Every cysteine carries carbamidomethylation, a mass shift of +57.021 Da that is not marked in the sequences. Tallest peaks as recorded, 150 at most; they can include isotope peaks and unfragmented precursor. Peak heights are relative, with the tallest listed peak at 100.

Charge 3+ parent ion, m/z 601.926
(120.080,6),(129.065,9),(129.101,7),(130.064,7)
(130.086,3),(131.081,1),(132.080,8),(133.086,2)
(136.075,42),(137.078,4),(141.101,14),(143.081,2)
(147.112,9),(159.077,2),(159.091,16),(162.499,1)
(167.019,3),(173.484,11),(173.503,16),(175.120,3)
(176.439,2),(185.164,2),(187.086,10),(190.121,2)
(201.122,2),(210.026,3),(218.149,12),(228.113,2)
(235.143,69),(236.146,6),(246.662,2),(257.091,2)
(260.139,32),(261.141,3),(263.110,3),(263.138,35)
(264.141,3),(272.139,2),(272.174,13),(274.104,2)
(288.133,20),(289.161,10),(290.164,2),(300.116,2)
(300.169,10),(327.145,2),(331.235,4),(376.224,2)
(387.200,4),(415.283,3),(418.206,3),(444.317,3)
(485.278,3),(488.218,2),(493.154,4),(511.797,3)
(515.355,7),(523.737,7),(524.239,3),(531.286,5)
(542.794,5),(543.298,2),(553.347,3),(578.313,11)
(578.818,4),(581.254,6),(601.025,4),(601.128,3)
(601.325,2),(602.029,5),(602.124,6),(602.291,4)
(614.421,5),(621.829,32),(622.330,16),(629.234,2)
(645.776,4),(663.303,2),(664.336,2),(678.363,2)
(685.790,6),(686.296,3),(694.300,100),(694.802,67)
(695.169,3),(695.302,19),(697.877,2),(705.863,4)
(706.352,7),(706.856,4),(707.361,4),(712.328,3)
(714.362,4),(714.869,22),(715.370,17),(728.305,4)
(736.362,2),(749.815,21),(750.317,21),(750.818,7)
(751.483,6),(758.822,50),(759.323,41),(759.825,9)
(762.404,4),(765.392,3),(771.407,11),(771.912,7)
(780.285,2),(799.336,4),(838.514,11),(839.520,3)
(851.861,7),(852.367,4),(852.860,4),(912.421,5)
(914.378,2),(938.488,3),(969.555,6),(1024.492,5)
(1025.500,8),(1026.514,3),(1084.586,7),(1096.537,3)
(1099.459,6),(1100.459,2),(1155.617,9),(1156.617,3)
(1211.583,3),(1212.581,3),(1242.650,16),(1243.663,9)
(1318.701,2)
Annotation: imm F (120.08); imm W (159.09); y1 (175.12); a2 (260.14); a2 M+1 (261.14); y2-NH3 (272.14); b2 (288.13); y2 (289.16); y2 M+1 (290.16); y3 (418.21); int. EPED(+21.98) (493.15); y4 (531.29); y9²⁺ (581.25); y10²⁺ (645.78); y5 (678.36); y11-NH3²⁺ (685.79); y11-NH3²⁺ M+1 (686.30); y11²⁺ (694.30); y11²⁺ M+1 (694.80); y11²⁺ M+2 (695.30); y12-H2O²⁺ (749.82); y12-H2O²⁺ M+1 (750.32); y12-H2O²⁺ M+2 (750.82); y12²⁺ (758.82); y12²⁺ M+1 (759.32); y12²⁺ M+2 (759.83); y6 (765.39); b6 (780.29); y13²⁺ (851.86); y13²⁺ M+1 (852.37); y8 (1024.49)
Leading candidate: TWEPEDVCSFLENR with a sodium ion in place of a proton (+21.982 Da); the site is not settled, 0.90
Source protein: Deoxynucleoside triphosphate triphosphohydrolase SAMHD1 (Samhd1, Q60710)
Organism: Mus musculus

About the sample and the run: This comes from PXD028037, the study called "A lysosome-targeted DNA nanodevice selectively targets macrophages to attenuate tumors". organism=Mus musculus. Cells lysed in 4% sodium deoxycholate, reduced with DTT, alkylated with iodoacetamide, trypsin digested overnight, SDC removed by TFA precipitation, desalted on Oasis HLB µElution plate; LC-MS/MS on Orbitrap Fusion Lumos. Proteolytic enzyme: trypsin. The spectra come from Orbitrap Fusion Lumos, and fragmentation was by HCD.